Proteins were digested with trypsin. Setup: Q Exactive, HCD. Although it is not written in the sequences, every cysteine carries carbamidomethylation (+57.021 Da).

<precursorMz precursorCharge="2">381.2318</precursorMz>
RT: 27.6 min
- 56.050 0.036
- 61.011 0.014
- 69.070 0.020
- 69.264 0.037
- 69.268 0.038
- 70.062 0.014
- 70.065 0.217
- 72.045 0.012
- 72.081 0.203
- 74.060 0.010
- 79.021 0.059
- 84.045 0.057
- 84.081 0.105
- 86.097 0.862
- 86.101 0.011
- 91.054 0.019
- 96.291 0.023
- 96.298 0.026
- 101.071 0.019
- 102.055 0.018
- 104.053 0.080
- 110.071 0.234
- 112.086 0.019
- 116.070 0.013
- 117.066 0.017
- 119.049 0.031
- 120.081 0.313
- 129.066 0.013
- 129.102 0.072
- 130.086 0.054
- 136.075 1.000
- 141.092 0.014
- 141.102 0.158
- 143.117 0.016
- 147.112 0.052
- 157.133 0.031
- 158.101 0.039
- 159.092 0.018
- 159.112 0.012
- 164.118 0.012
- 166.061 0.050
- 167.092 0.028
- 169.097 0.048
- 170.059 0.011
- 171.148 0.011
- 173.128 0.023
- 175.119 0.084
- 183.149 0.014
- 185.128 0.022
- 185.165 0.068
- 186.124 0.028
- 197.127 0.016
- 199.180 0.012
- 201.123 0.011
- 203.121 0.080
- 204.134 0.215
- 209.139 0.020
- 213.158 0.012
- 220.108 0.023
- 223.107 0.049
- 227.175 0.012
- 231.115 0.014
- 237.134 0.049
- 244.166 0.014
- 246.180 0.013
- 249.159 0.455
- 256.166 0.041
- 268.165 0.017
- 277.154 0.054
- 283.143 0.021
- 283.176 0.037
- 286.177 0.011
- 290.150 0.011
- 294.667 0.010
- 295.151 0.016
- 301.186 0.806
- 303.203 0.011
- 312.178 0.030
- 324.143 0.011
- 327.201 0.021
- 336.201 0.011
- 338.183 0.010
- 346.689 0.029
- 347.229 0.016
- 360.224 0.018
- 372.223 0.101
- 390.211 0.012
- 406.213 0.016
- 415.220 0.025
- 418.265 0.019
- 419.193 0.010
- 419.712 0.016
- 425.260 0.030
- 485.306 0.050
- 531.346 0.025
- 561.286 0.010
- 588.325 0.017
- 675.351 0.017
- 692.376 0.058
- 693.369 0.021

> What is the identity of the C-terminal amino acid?
Residue: lysine (K).

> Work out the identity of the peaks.
147.112 y1 | 246.180 y2 | 347.229 y3 | 418.265 y4 | 531.346 y5 | 231.115 b2 | 129.102 y1-18 | 130.086 y1-17 | 201.123 y4-17^2+ | 203.121 a2 | 372.223 prec-18^2+ | 268.165 internal IAT-18 | 286.177 internal IAT | 72.081 Imm-V | 74.060 Imm-T | 84.081 Imm-K-17 | 86.097 Imm-L/I | 104.053 Imm-M

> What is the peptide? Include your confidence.
1. MVIATVK (strong, 95%)

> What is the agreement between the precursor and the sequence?
Referenced to the computed m/z of 381.2331, the error is -3.5 ppm.

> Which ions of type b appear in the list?
b2.

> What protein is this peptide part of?
Methionine synthase (metH, P13009), residues 749 to 755.

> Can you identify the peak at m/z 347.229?
It is y3 at m/z 347.229: the last 3 residues (TVK), charge 1+.